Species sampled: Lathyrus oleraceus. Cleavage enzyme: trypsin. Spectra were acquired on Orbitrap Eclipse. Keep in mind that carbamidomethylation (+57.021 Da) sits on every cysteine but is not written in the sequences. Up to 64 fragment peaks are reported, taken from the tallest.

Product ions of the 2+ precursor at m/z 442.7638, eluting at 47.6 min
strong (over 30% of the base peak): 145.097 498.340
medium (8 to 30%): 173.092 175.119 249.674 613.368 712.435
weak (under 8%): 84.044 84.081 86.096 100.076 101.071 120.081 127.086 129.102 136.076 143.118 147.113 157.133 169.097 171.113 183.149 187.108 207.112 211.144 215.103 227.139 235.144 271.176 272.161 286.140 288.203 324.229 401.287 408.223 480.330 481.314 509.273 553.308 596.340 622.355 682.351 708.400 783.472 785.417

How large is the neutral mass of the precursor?
883.513 Da, where the mass equals 2 times (m/z − 1.00728).

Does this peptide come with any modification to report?
Yes, this peptide carries deamidation on N4.

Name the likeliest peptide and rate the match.
TAVN(deam)PLLR
Est. probability: 99%
Close rivals: none

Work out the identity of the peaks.
498.340 y4+, 145.097 a2+, 173.092 b2+, 712.435 y6+, 613.368 y5+, 249.674 y4++, 175.119 y1+, 86.096 L/I immonium, 481.314 y4-NH3+, 143.118 int(AV-CO), 783.472 y7+, 288.203 y2+, 215.103 int(VN(deam)), 211.144 int(PL), 401.287 y3+, 183.149 int(PL-CO), 187.108 int(VN(deam)-CO), 271.176 y2-NH3+, 171.113 int(AV), 596.340 y5-NH3+, 286.140 int(AVN(deam)), 480.330 y4-H2O+, 272.161 b3+, 324.229 int(PLL)

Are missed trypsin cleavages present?
None.

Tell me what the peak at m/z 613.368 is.
Peak at m/z 613.368, assigned y5+: the last 5 residues (NPLLR), charge 1+.

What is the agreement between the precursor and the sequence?
Since the calculated m/z is 442.7636, the error works out to +0.4 ppm.